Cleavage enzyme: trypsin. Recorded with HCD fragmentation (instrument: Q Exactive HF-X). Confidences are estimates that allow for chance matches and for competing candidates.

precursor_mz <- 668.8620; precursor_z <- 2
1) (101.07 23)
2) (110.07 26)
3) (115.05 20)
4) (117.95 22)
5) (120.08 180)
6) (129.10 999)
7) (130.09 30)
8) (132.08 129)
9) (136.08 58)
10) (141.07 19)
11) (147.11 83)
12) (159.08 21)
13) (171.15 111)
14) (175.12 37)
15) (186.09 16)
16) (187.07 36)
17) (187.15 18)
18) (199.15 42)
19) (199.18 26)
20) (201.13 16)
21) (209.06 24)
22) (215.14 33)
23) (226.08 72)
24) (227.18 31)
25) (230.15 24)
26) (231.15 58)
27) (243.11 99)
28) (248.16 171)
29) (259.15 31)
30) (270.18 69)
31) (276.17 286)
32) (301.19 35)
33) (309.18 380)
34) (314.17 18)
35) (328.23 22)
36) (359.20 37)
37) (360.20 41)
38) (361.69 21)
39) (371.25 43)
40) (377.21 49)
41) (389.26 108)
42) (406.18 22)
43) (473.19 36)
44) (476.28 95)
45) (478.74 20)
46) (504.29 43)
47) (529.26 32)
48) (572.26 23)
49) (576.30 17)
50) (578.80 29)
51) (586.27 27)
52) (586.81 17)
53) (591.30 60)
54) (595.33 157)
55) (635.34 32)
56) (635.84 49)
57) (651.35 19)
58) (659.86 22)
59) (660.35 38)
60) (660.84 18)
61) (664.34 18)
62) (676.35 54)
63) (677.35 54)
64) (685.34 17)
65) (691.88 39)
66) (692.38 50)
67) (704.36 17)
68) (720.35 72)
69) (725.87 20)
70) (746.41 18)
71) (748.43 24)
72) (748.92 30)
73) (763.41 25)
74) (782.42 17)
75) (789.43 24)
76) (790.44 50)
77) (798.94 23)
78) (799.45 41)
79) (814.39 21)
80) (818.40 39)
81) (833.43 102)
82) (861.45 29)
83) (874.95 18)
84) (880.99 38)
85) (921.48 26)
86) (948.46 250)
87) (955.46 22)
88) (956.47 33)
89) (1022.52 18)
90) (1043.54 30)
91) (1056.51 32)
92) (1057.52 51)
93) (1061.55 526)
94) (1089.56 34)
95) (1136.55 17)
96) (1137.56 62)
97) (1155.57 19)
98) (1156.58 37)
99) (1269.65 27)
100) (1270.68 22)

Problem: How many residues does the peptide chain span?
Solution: Residue count: 11.

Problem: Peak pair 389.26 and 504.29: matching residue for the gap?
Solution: The difference is 115.03, which corresponds to aspartate (D), residue mass 115.03.

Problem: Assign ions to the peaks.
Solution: 147.11 (y1); 248.16 (y2); 377.21 (y3); 476.28 (y4); 591.30 (y5); 720.35 (y6); 833.43 (y7); 948.46 (y8); 1061.55 (y9); 595.33 (y10^2+); 276.17 (b2); 389.26 (b3); 504.29 (b4); 746.41 (b6); 861.45 (b7); 1089.56 (b9); 129.10 (y1-H2O); 130.09 (y1-NH3); 230.15 (y2-H2O); 359.20 (y3-H2O); 1043.54 (y9-H2O); 586.81 (y10-NH3^2+); 259.15 (b2-NH3); 371.25 (b3-H2O); 659.86 (precursor-H2O^2+); 660.35 (precursor-NH3^2+); 473.19 (int(DLED)); 120.08 (imm. F)

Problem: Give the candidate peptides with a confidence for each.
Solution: {"FKLDLEDVETK": "confident"}
Probable second peptide in the scan: NQYTIIIVTHNMQQAAR/3 at m/z 667.69, with 175.12 (y1); 243.11 (b2); 406.18 (b3); 704.36 (y6); 818.40 (y7); 955.46 (y8); 1056.51 (y9); 1155.57 (y10)